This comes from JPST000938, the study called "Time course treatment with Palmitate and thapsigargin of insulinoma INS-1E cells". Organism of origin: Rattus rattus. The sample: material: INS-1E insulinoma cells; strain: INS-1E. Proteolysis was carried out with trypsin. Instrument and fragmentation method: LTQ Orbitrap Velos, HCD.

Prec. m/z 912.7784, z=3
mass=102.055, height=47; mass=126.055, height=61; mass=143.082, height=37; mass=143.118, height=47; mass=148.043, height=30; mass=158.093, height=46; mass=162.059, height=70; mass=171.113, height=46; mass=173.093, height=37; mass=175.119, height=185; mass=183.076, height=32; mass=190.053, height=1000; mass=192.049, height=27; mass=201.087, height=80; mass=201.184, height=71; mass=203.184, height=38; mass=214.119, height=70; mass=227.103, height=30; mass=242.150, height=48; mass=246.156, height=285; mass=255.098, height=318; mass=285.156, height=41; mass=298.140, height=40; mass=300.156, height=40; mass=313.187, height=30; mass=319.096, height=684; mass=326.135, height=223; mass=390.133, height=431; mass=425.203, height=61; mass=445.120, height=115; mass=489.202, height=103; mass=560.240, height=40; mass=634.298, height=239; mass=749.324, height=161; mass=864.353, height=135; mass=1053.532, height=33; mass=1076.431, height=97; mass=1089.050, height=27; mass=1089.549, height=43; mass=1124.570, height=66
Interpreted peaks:
imm(E): 102.055
int. AA: 143.082
int. AV-CO: 143.118
y1-NH3: 158.093
a1: 162.059
int. AV: 171.113
int. EA-CO: 173.093
y1: 175.119
int. EA-H2O: 183.076
b1: 190.053
int. EA: 201.087
int. AAA: 214.119
int. AVA: 242.150
y2: 246.156
b2-CH4SO: 255.098
int. AAAA: 285.156
int. EAV: 300.156
int. AVAA: 313.187
b2: 319.096
b3-CH4SO: 326.135
b3: 390.133
b4-CH4SO: 425.203
b4: 489.202
b5: 560.240
y5: 634.298
y6: 749.324
y7: 864.353
y16^2+: 1053.532
y9: 1076.431
y17^2+: 1089.050
y17^2+ isotope: 1089.549
y18^2+: 1124.570
Suggested sequence: [Acetyl]-M[Oxidation]EAVAAAAVAERK[iTRAQ8plex]PDDDC[Carbamidomethyl]VEAR [firm, 99%]
Modified residues: acetylation on the N-terminus, oxidation on M1, an iTRAQ 8-plex tag on K13 and carbamidomethylation on C18
Molecular formula: C105[13C]7H186N33[15N]O41S2
Precursor mass error: -1.0 ppm
Bond coverage: 12 of 21
Neutral mass: 2735.313 Da
Residues whose order the peaks leave open: A7-K13, P14-D15, C18-E20